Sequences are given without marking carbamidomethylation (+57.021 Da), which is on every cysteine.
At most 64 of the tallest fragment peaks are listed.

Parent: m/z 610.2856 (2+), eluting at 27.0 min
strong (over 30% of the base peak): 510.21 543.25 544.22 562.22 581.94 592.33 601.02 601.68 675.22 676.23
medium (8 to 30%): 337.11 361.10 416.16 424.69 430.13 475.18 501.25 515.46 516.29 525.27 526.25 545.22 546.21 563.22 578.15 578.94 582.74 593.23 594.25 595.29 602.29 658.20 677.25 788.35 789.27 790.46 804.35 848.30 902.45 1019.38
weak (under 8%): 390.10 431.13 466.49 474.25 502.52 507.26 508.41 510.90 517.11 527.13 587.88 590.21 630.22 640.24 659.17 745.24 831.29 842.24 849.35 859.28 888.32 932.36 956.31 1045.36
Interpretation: AESQELSNWR (90%)
Modifications: none
Formula: C51H78N16O19
Calculated monoisotopic mass: 1218.5629 Da
Error: -5.1 ppm
Matched intensity: 39%
Backbone bonds with an ion: 8 of 9
Cleavage: one end was not made by the enzyme
Stretches of unproven order: A1-E2
Peak assignments: 361.10 -> y2, 475.18 -> y3, 562.22 -> y4, 675.22 -> y5, 804.35 -> y6, 932.36 -> y7, 1019.38 -> y8, 510.21 -> y8²⁺, 416.16 -> b4, 658.20 -> b6, 745.24 -> b7, 859.28 -> b8, 1045.36 -> b9, 640.24 -> b6-H2O, 842.24 -> b8-NH3, 630.22 -> a6, 831.29 -> a8, 601.02 -> precursor-H2O²⁺, 563.22 -> y4 iso1, 659.17 -> b6 iso1

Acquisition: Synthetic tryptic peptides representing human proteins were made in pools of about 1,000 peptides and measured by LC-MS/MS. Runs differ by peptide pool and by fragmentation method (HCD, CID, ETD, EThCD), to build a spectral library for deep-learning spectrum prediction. Experimental condition: run type: standard; material: synthetic tryptic peptide pool. MS2 spectra: CID, acquired on Orbitrap Fusion ETD. Expect fragment mass errors of up to 0.5 m/z. The sample consists of synthetic peptides.